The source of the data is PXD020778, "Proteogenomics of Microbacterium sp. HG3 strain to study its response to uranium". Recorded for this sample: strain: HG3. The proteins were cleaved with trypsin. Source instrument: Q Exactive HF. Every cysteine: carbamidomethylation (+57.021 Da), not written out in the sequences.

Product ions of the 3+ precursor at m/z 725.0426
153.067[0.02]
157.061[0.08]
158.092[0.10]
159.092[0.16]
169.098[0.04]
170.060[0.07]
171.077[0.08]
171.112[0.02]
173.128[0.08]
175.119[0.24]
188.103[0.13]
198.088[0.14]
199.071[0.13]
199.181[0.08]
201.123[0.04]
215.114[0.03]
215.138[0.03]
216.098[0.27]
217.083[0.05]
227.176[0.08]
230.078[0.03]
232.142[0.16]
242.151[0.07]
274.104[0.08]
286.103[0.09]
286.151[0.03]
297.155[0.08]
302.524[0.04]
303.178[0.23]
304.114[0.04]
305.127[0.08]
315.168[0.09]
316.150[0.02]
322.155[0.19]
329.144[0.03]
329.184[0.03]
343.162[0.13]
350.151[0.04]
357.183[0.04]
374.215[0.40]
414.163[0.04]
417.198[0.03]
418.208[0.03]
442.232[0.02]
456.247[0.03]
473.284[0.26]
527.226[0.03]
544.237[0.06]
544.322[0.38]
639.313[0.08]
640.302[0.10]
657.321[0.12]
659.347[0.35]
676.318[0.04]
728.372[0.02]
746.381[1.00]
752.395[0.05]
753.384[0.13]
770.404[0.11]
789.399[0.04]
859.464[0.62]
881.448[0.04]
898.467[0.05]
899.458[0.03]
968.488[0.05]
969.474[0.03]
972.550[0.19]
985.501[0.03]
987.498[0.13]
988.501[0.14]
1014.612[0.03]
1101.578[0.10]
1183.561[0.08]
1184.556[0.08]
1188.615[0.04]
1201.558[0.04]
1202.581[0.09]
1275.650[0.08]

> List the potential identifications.
NTVNDLLQSSEIISDAVAAGR
Reliability: very high
Other possibilities: nothing close

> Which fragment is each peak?
y1: 175.119
y2: 232.142
y3: 303.178
y4: 374.215
y5: 473.284
y6: 544.322
y7: 659.347
y8: 746.381
y9: 859.464
y10: 972.550
y12: 1188.615
y13: 1275.650
b2: 216.098
b3: 315.168
b5: 544.237
b6: 657.321
b7: 770.404
b8: 898.467
b9: 985.501
y1-17: 158.092
y2-17: 215.114
y3-17: 286.151
y8-18: 728.372
b2-18: 198.088
b2-17: 199.071
b3-18: 297.155
b6-18: 639.313
b7-18: 752.395
b7-17: 753.384
b11-18: 1183.561
b11-17: 1184.556
a2: 188.103
internal AV: 171.112
internal TV-28: 173.128
internal LL-28: 199.181
internal TV: 201.123
internal SE: 217.083
internal LL: 227.176
internal ND: 230.078
internal LQ: 242.151
internal SDA: 274.104
internal SSE-18: 286.103
internal SSE: 304.114
internal ISD: 316.150
internal VND: 329.144
internal LQS: 329.184
internal NDL: 343.162
internal SSEI: 417.198
internal VNDL: 442.232
internal NDLL: 456.247

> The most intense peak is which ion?
Peak m/z 746.381 -> y8: the last 8 residues (SDAVAAGR), charge 1+.

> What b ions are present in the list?
b2, b3, b5, b6, b7, b8 and b9.

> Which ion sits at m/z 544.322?
The ion at m/z 544.322 is y6, corresponding to the last 6 residues (AVAAGR), charge 1+.